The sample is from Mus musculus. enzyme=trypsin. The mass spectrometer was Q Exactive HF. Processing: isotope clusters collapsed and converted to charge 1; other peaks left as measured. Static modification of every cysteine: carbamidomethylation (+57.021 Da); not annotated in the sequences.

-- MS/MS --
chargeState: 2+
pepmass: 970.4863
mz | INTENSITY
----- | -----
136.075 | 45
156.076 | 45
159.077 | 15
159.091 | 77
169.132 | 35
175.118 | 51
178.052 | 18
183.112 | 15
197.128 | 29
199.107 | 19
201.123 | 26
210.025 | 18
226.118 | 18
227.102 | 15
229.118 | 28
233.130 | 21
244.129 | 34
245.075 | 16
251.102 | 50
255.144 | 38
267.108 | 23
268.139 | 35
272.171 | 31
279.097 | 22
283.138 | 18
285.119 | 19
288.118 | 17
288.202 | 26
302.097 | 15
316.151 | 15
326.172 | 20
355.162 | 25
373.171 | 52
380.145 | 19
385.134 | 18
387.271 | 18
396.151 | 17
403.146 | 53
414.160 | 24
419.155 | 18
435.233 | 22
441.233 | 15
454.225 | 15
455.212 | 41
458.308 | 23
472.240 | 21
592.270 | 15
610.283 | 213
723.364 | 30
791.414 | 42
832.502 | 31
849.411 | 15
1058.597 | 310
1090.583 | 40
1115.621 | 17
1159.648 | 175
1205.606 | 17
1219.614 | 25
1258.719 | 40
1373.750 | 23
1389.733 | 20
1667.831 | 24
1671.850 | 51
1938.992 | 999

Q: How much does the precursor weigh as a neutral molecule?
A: Neutral mass = 2 × (m/z − 1.00728) = 1938.958 Da.

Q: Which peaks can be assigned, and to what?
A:
  156.076 y1 +H
  285.119 y2 +E
  414.160 y3 +E
  610.283 y5 +PV
  723.364 y6 +I
  244.129 b3 +SGV
  373.171 b4 +E
  472.240 b5 +V
  267.108 y2-18
  396.151 y3-18
  592.270 y5-18
  226.118 b3-18
  355.162 b4-18
  454.225 b5-18

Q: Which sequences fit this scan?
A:
#1 SGVEVLFNELEIPVEEH, 0.99

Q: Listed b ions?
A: b3, b4 and b5.

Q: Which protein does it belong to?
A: Unconventional myosin-Ib (Myo1b, P46735), residues 662 to 678.

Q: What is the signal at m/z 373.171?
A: The peak at m/z 373.171 is the ion b4, which here means the first 4 residues (SGVE), charge 1+.